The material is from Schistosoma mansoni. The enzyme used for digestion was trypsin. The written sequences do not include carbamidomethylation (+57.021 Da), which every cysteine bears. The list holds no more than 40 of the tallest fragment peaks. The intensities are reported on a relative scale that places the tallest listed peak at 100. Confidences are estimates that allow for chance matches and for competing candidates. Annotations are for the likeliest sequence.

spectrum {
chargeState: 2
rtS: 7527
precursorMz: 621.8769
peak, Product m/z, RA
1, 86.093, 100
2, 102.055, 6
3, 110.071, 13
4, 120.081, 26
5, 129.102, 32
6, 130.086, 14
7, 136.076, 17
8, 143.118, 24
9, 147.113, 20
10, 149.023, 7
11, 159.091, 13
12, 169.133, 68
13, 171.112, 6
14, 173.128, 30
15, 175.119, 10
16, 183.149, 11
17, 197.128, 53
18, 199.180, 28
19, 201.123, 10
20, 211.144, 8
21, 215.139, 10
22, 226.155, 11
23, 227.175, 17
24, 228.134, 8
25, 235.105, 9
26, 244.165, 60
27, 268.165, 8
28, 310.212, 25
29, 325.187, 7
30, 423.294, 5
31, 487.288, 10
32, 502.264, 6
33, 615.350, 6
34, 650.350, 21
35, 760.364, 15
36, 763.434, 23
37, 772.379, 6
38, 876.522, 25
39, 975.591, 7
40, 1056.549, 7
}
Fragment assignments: 147.113 y1 +K | 244.165 y2 +P | 487.288 y5 +GSV | 650.350 y6 +Y | 763.434 y7 +L | 876.522 y8 +L | 975.591 y9 +V | 171.112 b2 +GL | 268.165 b3 +P | 129.102 y1-H2O | 130.086 y1-NH3 | 226.155 y2-H2O | 143.118 a2 | 310.212 internal LPV | 423.294 internal LPVL | 136.076 immonium Y
Ranking:
1. GLPVLLYGSVPK [0.99]
Modified residues: none; Error: +0.7 ppm; Explained intensity: 39%; Bond coverage: 8 of 11; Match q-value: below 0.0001; Residues the ladder does not order: G1-L2, G8-V10